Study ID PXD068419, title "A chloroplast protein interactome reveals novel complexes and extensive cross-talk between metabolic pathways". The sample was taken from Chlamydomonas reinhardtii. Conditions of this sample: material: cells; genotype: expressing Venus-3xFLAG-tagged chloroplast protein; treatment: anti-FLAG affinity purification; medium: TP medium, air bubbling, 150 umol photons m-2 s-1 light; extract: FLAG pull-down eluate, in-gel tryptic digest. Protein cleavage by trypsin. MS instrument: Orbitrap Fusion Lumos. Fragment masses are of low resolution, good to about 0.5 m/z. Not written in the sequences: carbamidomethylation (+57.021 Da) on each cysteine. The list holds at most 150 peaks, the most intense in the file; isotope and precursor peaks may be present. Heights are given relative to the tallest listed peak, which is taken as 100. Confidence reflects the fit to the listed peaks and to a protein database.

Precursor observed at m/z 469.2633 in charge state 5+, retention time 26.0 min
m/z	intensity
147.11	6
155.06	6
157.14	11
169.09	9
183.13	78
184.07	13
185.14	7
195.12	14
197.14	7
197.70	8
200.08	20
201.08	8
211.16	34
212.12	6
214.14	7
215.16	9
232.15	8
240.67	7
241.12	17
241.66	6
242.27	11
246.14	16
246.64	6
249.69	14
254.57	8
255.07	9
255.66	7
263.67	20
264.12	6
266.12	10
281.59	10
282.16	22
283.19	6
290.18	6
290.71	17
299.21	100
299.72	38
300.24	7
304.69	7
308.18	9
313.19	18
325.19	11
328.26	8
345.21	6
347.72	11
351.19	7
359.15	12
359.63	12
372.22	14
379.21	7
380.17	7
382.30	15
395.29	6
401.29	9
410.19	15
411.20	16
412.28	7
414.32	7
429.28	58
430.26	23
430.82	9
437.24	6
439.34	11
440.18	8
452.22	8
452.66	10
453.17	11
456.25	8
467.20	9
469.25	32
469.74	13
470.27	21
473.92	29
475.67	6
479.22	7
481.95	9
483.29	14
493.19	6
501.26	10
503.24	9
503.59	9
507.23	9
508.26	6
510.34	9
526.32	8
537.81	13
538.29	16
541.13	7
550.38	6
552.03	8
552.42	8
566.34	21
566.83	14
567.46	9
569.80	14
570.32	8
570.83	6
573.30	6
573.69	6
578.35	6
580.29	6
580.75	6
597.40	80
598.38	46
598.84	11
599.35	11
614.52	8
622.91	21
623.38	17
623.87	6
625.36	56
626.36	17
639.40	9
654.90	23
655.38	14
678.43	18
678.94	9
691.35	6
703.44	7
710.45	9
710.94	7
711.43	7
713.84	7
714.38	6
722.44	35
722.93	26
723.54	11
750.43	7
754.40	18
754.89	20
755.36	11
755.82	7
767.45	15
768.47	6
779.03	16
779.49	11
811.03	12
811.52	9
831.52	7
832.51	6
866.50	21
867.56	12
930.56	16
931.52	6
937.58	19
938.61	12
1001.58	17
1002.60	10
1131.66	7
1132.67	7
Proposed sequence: SQRGPVPLAQLGHAVQRPVGM(+15.99)K
Assignment confidence: 99%
Modified residues: oxidation on M21
Formula: C101H172N34O28S
Precursor error: +0.0 ppm
Explained intensity: 22%
Bond coverage: 13 of 21
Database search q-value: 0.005
Species: Chlamydomonas reinhardtii
Residues whose order the peaks leave open: S1-R3, A9-Q10, L11-H13, R17-V19, G20-M21
Assignments: 147.11: y1 | 215.16: b4^2 | 351.19: y3 | 372.22: b3 | 411.20: b4-H2O | 429.28: b4 | 430.26: b4+i | 526.32: b5 | 597.40: a6 | 625.36: b6 | 626.36: b6+i | 654.90: y12^2 | 703.44: y6 | 722.44: b7 | 754.40: y14^2 | 811.03: y15^2 | 831.52: y7 | 930.56: y8 | 931.52: y8+i | 1001.58: y9 | 1002.60: y9+i